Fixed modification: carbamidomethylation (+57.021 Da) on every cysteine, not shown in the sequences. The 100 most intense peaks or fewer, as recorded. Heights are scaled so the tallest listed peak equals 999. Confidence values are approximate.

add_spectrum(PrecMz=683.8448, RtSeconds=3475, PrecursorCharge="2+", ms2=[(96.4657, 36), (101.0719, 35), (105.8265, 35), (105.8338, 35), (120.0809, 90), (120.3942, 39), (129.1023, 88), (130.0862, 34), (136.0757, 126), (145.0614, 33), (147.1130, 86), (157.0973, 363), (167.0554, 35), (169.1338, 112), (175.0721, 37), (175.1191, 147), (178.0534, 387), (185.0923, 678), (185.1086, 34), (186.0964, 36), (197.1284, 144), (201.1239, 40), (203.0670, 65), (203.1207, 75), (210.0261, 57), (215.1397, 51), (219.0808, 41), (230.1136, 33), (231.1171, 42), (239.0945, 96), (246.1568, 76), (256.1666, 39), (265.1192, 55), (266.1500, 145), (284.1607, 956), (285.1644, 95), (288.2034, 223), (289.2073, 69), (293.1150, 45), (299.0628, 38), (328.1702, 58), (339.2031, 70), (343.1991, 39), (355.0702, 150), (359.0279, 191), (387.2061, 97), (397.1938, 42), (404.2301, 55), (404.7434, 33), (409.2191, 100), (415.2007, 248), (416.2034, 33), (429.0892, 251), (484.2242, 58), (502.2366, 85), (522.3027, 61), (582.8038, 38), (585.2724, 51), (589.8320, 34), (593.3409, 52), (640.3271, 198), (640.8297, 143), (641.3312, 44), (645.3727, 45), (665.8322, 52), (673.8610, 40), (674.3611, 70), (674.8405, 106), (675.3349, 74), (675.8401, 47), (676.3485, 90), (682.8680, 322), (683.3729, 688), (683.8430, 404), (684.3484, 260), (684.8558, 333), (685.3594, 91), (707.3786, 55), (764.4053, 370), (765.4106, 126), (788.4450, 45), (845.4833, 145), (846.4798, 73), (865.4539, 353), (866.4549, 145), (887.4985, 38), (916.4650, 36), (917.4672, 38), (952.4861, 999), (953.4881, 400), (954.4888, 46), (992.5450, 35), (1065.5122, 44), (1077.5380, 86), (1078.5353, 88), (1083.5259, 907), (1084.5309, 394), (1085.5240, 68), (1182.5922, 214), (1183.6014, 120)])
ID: SPVMSTGNALYAR
Estimated probability: 99%
Formula: C58H95N17O19S
Matched intensity: 67%
Backbone bonds with an ion: 12 of 12
Protein: Isocitrate dehydrogenase [NAD] subunit, mitochondrial (WBGene00098570, A0A2A6BXZ8)
Protein positions: 37-49
Measured neutral mass: 1365.675 Da
Order not shown by the fragments: none
Annotation: 175.12 (y1); 246.16 (y2); 409.22 (y3); 522.30 (y4); 593.34 (y5); 707.38 (y6); 764.41 (y7); 865.45 (y8); 952.49 (y9); 1083.53 (y10); 1182.59 (y11); 640.33 (y12^2); 185.09 (b2); 284.16 (b3); 415.20 (b4); 502.24 (b5); 1065.51 (y10-18); 266.15 (b3-18); 397.19 (b4-18); 484.22 (b5-18); 585.27 (b6-18); 157.10 (a2); 256.17 (a3); 387.21 (a4); 674.84 (parent-18^2); 683.84 (parent^2); 169.13 (internal-PV-28); 197.13 (internal-PV); 203.12 (internal-VM-28); 219.08 (internal-MS); 231.12 (internal-VM); 328.17 (internal-PVM); 136.08 (Imm-Y); 186.10 (b2 M+1); 285.16 (b3 M+1); 416.20 (b4 M+1); 640.83 (y12^2 M+1); 641.33 (y12^2 M+2); 684.35 (parent^2 M+1); 684.86 (parent^2 M+2); 685.36 (parent^2 M+3); 765.41 (y7 M+1); 866.45 (y8 M+1); 953.49 (y9 M+1); 954.49 (y9 M+2); 1084.53 (y10 M+1); 1183.60 (y11 M+1)

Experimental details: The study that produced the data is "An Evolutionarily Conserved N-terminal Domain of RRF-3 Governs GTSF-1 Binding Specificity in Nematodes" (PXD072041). The study covers Caenorhabditis briggsae and Pristionchus pacificus. Conditions of this sample: material: whole animals (gravid adults); genotype: wild type; treatment: IgG control (rabbit IgG); time: adult; extract: immunoprecipitation. Proteins were cut into peptides with trypsin. Spectra from Q Exactive Plus, fragmentation method HCD.